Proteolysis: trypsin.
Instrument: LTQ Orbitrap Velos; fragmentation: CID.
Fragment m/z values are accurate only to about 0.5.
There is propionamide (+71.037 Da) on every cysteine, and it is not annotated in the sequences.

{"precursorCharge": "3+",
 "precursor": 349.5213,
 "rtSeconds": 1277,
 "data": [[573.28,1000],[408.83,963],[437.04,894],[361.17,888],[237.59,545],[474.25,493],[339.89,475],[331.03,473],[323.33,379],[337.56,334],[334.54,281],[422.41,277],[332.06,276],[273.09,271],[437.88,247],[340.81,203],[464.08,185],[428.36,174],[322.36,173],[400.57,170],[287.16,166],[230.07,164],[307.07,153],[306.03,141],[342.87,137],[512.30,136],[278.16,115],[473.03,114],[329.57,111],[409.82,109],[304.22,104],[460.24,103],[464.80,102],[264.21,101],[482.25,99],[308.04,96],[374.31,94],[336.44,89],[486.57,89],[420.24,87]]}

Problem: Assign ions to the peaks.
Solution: y2 +ER (304.22), y3 +G (361.17), y4 +L (474.25), y4(2+) (237.59), y6(2+) +SI (337.56), b4 (460.24), b5 +I (573.28), b8(2+) +LGE (437.04), b5(2+) or y2-17 (287.16)

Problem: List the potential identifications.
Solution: KDESILGER
ID confidence: confident
Other contenders: nothing close